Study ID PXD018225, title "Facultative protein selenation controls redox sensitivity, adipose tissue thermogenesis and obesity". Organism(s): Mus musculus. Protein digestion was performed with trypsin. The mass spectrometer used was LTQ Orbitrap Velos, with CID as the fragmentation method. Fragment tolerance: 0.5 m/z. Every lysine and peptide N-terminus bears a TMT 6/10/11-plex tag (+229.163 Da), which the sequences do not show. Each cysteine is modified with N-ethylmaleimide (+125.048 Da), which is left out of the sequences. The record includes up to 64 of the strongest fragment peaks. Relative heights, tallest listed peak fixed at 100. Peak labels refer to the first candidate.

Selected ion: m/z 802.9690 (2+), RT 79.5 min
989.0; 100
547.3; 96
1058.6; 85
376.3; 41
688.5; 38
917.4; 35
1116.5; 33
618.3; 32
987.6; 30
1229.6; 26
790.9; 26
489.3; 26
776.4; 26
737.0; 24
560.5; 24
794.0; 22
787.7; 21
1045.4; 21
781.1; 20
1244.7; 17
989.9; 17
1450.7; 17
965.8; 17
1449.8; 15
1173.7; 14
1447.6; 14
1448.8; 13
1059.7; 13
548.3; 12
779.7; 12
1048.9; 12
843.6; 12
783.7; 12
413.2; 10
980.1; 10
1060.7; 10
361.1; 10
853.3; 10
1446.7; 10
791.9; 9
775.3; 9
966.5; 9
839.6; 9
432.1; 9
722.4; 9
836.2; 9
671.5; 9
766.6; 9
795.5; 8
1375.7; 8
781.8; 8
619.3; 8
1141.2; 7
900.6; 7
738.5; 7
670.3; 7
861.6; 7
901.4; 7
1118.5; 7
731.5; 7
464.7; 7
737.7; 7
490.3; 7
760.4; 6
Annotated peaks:
376.3  y1+ +K
489.3  y2+ +I
560.5  y3+ +A
688.5  y4+ +Q
987.6  y6+ +WI
1058.6  y7+ +A
1173.7  y8+ +D
1244.7  y9+ +A
361.1  b1+ +M
432.1  b2+ +A
547.3  b3+ +D
618.3  b4+ +A
917.4  b6+ +WI
1045.4  b7+ +Q
1116.5  b8+ +A
1229.6  b9+ +I
776.4  a5+
794.0  precursor-H2O++
490.3  y2+ 13C
548.3  b3+ 13C
619.3  b4+ 13C
1059.7  y7+ 13C
Candidate: MADAWIQAIK
Est. probability: 0.99
Formula: C68[13C]8H123N15[15N]2O18S; Monoisotopic mass: 1603.9162 Da; Backbone bonds with an ion: 8 of 9; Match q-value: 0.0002; From protein: Alpha-1,6-mannosylglycoprotein 6-beta-N-acetylglucosaminyltransferase A (Mgat5, Q8R4G6); Neutral mass: 1603.923 Da; Residues whose order the peaks leave open: W5-I6